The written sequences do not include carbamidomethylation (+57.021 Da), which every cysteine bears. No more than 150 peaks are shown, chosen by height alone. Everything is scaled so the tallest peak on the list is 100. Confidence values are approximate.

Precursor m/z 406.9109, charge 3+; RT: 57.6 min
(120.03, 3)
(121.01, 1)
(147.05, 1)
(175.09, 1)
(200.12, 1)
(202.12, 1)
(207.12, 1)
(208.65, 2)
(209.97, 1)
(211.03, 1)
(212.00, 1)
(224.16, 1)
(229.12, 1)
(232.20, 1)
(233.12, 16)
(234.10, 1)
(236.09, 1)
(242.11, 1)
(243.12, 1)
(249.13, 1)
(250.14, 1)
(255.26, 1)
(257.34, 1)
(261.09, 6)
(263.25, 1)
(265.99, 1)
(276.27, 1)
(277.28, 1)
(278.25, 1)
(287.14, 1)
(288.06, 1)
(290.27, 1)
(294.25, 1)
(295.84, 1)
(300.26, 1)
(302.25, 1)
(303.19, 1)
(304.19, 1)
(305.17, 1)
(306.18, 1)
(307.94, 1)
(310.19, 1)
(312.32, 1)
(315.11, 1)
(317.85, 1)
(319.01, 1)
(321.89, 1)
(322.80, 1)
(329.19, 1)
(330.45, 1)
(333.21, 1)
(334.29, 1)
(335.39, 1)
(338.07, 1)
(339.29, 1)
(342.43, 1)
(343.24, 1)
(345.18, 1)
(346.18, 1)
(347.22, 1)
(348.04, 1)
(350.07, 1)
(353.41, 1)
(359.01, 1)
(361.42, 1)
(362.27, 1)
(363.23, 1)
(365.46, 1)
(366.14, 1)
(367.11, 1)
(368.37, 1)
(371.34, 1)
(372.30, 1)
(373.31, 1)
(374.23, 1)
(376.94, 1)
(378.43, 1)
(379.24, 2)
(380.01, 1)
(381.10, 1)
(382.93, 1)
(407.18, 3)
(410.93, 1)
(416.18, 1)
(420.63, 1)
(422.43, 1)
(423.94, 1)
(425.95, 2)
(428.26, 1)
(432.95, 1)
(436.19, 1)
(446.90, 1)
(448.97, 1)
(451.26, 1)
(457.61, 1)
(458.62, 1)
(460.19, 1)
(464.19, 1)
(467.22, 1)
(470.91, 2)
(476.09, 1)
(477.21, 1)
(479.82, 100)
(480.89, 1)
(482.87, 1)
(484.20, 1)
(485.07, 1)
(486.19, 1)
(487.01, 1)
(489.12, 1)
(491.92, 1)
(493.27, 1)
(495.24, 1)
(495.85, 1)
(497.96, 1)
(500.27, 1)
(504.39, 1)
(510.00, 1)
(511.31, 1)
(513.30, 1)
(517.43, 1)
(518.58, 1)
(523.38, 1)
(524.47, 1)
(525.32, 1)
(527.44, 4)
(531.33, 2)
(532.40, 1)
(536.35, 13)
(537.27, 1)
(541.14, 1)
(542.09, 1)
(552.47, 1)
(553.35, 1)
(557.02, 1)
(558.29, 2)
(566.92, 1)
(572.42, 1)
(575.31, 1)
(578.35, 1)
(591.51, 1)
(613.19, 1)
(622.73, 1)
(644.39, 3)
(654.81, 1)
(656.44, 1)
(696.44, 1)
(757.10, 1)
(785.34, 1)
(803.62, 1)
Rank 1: FLSNILDIKR
Assignment confidence: 0.99
Modified residues: none
Formula: C56H95N15O15
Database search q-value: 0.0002
Protein: Protocadherin Fat 2 (Fat2, Q5F226)
Measured neutral mass: 1217.711 Da
Assignments:
| m/z | ion |
|---|---|
| 479.82 | y_8^2+ |
| 233.12 | a_2 |
| 536.35 | y_9^2+ |
| 261.09 | b_2 |
| 527.44 | y_9-18^2+ |
| 644.39 | y_5 |
| 208.65 | y_3^2+ |
| 470.91 | y_8-18^2+ |
| 558.29 | b_5-17 |
| 379.24 | y_6^2+ |

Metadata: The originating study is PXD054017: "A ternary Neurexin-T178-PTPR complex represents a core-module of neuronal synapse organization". Organisms in this study: Mus musculus and Rattus norvegicus. The sample: material: brain membrane fraction; treatment: affinity purification with anti-NRX1A; method: Orbitrap Elite, CID top10. The peptides come from proteins digested with trypsin. Fragmented using CID. Low-resolution MS/MS; allow 0.5 m/z on fragment masses.